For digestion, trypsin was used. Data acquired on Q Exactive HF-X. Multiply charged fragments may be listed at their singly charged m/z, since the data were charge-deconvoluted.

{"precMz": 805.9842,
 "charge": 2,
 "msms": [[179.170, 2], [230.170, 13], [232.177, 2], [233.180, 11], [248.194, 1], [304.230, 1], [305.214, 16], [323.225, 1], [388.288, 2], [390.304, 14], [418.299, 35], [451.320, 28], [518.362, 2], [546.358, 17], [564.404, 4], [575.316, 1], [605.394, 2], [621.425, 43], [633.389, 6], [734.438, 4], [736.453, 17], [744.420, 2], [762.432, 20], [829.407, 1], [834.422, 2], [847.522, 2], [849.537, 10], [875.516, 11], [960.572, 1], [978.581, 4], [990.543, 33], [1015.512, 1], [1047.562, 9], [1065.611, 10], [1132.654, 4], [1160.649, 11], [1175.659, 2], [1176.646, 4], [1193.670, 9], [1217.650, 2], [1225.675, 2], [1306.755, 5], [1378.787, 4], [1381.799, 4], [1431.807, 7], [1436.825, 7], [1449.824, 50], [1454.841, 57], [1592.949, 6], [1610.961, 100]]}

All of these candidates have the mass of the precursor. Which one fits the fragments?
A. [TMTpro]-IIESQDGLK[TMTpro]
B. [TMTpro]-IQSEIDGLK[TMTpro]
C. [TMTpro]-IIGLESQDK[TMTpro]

B

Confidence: 99%
Peak identities: cleaved tag 305.214; a1 390.304; b1 418.299; y1 451.320; a2 518.362; b2 546.358; y2 564.404; a3 605.394; y3 621.425; b3 633.389; a4 734.438; y4 736.453; b4-H2O 744.420; b4 762.432; a5 847.522; y5 849.537; b5 875.516; y6-H2O 960.572; y6 978.581; b6 990.543; b7 1047.562; y7 1065.611; a8 1132.654; b8 1160.649; y8-H2O 1175.659; y8-NH3 1176.646; y8 1193.670; prec 1610.961